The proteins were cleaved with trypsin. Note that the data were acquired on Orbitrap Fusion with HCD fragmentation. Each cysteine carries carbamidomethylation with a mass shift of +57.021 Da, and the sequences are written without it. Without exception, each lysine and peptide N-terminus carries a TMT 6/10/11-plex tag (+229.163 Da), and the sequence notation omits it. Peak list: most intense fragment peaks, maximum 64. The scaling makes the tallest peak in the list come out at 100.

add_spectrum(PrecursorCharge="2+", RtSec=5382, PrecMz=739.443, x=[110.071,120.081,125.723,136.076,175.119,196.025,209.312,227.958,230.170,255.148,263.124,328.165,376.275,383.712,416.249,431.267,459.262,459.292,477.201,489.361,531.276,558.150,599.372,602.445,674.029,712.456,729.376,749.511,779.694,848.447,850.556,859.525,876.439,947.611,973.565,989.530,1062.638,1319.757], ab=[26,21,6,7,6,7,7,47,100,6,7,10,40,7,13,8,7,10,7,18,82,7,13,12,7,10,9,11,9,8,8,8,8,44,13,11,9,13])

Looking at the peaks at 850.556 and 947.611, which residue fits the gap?
The two peaks differ by 97.055; this matches proline (P), residue mass 97.053.

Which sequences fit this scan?
WDPTFLLK
Probability correct: 0.99
Alternative assignments: none in contention

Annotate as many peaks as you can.
230.170 [cleaved tag], 531.276 [b2], 947.611 [y6], 376.275 [y1], 120.081 [immonium F], 489.361 [y2], 416.249 [b1], 602.445 [y3], 749.511 [y4], 989.530 [b6], 729.376 [b4], 1062.638 [y7], 876.439 [b5], 850.556 [y5], 848.447 [a5], 459.262 [PTFL internal]

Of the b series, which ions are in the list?
b1, b2, b4, b5 and b6.

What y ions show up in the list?
y1, y2, y3, y4, y5, y6 and y7.

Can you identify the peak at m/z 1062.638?
mz=1062.638; ion=y7; description=the last 7 residues (DPTFLLK), charge 1+

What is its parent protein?
NADH dehydrogenase [ubiquinone] 1 alpha subcomplex subunit 9, mitochondrial (CG6020-RA, A0A024E3A5), residues 319 to 326 (other genes whose proteins hold it: 2).